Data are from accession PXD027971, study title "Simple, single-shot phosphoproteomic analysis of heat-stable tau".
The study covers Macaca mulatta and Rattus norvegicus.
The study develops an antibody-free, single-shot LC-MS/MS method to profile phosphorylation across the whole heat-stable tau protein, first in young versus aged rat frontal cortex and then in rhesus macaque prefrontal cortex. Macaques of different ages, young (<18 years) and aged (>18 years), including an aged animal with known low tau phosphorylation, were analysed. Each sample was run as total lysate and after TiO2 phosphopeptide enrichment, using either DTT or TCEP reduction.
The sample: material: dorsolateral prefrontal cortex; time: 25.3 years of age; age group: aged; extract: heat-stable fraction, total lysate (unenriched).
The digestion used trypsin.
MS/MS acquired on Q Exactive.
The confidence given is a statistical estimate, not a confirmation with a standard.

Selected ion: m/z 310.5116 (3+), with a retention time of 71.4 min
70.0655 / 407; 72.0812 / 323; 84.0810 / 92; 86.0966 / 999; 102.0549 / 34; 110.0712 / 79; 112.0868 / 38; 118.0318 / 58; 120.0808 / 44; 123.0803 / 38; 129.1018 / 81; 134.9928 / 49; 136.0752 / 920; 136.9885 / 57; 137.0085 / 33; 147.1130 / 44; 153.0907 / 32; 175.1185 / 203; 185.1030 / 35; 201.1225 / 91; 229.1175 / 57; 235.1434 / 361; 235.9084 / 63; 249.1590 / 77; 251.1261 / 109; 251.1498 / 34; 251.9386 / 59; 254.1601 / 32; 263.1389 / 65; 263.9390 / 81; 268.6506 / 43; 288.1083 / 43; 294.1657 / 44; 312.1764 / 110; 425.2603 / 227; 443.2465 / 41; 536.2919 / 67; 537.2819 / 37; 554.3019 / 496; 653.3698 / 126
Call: LYVELHR [high]
Molecular formula: C43H68N12O11; Calculated mass: 928.5131 Da; Mass error: -0.1 ppm; Explained intensity: 75%; Observed mass: 928.513 Da; Residues the ladder does not order: L1-Y2
Peak labels:
72.0812 → immonium V
86.0966 → immonium L/I
102.0549 → immonium E
110.0712 → immonium H
112.0868 → immonium R-NH3
136.0752 → immonium Y
175.1185 → y1+
201.1225 → internal VE-CO
229.1175 → internal VE
235.1434 → internal YV-CO
249.1590 → a2+
251.1498 → internal LH
263.1389 → internal YV
268.6506 → y4-H2O++
294.1657 → y2-H2O+
312.1764 → y2+
425.2603 → y3+
536.2919 → y4-H2O+
554.3019 → y4+
653.3698 → y5+